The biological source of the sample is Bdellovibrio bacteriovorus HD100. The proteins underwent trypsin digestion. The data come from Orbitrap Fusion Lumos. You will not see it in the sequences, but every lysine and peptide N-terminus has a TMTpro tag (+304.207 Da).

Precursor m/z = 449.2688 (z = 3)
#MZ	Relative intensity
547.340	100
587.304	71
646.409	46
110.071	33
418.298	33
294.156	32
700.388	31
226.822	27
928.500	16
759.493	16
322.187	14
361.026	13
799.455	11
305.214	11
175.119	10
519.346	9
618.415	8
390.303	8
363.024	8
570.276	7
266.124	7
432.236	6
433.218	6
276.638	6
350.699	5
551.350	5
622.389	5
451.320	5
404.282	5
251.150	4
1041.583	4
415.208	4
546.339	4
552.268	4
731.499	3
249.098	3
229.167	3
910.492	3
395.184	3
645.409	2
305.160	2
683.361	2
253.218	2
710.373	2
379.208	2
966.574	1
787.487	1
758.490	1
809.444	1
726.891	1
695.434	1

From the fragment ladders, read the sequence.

The precursor m/z of 449.2688 at charge 3+ translates to a neutral mass of 1344.785 Da.

y series from the C-terminal end, starting value H2O + H+ (19.018):
y1 175.119: +156.101 = R
y2 322.187: +147.068 = F
y4 587.304: +265.117 = possibly H + Q (order not shown)
y5 700.388: +113.084 = L/I
y6 799.455: +99.067 = V
y7 928.500: +129.045 = E
Between the last y ion and the whole peptide (MH+): 417.29 = L/I with the terminal +304.21

b ladder, read from the N-terminal end, beginning with a proton (1.007):
b1 418.298: +417.291 = L/I with the terminal +304.21
b2 547.340: +129.042 = E
b3 646.409: +99.069 = V
b4 759.493: +113.084 = L/I

From these steps alone: LEVL<265.117>FR. Each L may be isoleucine.

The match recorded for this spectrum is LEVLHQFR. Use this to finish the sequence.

HQ accounts for the 265.117 gap (calc. 265.117).
Total: 1344.784 Da calculated, 1344.785 Da from the precursor.

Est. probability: 99%
Matched peaks: imm. H = 110.071, y1 = 175.119, internal-LH = 251.150, internal-HQ = 266.124, y4++ = 294.156, y2-NH3 = 305.160, whole tag = 305.214, y2 = 322.187, y5++ = 350.699, internal-LHQ = 379.208, a1 = 390.303, b1 = 418.298, y3-H2O = 432.236, y3-NH3 = 433.218, a2 = 519.346, b2 = 547.340, y4-NH3 = 570.276, y4 = 587.304, a3 = 618.415, b3 = 646.409, y5-NH3 = 683.361, y5 = 700.388, a4 = 731.499, b4 = 759.493, y6 = 799.455, y7-H2O = 910.492, y7 = 928.500